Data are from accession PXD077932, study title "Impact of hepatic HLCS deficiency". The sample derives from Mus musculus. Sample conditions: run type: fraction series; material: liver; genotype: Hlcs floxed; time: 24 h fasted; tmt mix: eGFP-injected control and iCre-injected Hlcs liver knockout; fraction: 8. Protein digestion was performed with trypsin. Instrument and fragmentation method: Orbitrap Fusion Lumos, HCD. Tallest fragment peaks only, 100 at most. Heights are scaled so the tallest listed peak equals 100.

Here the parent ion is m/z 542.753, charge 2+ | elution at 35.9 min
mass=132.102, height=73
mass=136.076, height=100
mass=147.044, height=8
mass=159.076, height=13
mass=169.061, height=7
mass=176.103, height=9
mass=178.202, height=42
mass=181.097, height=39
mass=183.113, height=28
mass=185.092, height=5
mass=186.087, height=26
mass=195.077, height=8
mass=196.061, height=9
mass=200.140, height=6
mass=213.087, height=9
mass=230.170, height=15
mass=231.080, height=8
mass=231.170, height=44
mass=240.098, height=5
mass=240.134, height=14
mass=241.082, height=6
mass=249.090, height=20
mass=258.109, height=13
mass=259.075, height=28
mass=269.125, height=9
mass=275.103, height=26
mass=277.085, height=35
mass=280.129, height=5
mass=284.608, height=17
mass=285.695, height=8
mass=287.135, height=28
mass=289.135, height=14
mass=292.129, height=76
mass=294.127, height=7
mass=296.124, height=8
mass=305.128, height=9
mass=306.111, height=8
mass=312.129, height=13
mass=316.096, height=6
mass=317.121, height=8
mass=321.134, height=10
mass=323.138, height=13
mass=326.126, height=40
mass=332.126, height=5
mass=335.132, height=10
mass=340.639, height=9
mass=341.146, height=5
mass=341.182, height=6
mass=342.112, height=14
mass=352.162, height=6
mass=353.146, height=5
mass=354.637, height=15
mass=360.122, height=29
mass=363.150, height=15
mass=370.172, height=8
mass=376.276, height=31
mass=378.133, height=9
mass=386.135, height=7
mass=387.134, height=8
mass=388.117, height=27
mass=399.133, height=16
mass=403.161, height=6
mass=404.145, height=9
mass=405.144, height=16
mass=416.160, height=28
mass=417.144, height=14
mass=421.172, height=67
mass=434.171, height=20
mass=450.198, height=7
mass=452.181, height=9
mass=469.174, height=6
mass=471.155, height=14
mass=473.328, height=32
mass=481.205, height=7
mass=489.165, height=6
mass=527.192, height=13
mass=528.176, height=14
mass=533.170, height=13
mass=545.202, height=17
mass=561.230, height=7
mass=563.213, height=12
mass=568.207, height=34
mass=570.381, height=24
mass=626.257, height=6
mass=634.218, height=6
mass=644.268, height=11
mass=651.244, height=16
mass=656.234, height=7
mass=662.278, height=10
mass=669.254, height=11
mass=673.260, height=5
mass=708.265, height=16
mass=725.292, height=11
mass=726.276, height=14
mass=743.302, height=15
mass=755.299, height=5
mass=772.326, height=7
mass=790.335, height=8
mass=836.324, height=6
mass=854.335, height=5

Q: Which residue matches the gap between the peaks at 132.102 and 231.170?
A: The peaks are 99.068 apart, matching valine (V) with residue mass 99.068.

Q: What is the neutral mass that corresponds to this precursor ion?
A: Take the m/z, subtract 1.00728, multiply what remains by 2, and you get 1083.491 Da.

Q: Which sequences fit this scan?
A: YQEM[Oxidation]TGQVL
Conf.: 99%

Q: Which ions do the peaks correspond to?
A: 132.10: y1, 136.08: imm. Y, 231.17: y2, 269.13: int TGQ-H2O, 275.10: b2-NH3, 287.14: int TGQ, 292.13: b2, 306.11: int M[Oxidation]TG, 360.12: int EM[Oxidation]T-H2O, 378.13: int EM[Oxidation]T, 387.13: int QEM[Oxidation]-H2O, 403.16: b3-H2O, 404.15: b3-NH3, 405.14: int QEM[Oxidation], 421.17: b3, 434.17: int M[Oxidation]TGQ, 568.21: b4, 651.24: b5-H2O, 662.28: b6-CH4SO, 669.25: b5, 708.27: b6-H2O, 726.28: b6, 790.34: b7-CH4SO, 836.32: b7-H2O, 854.34: b7

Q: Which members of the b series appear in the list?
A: b2, b3, b4, b5, b6 and b7.